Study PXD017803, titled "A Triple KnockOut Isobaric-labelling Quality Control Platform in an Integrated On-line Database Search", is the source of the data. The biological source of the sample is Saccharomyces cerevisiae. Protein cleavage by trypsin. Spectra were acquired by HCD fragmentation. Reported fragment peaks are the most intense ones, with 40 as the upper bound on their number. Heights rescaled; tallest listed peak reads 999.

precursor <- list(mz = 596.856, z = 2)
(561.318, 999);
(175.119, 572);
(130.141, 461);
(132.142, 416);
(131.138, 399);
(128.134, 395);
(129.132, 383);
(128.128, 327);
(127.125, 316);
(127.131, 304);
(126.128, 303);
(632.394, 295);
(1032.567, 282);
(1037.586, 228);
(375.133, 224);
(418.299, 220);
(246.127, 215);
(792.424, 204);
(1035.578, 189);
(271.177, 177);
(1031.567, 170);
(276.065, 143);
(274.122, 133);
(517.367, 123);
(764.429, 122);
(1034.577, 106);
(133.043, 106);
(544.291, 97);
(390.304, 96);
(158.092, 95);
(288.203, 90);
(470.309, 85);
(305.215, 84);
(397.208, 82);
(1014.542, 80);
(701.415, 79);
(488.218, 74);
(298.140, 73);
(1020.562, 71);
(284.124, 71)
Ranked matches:
1. (itraq8)-IVDC(cam)IIR 99%
Modifications: an iTRAQ 8-plex tag on the N-terminus and carbamidomethylation on C4; Elemental formula: C45[13C]7H93N14[15N]O14S; Monoisotopic mass: 1191.6952 Da; Explained intensity: 40%; Protein: Fatty acid synthase subunit beta (FAS1, P07149); Residues: 479-485; Observed mass: 1191.697 Da
Ion assignments:
y1	175.119
y2	288.203
y4	561.318
b1	418.299
b2	517.367
b3	632.394
b4	792.424
y1-NH3	158.092
y2-NH3	271.177
y4-NH3	544.291
a1	390.304
a4	764.429
int VDC(cam)	375.133
int VDC(cam)I	488.218
imm. C(cam)	133.043
cleaved tag	305.215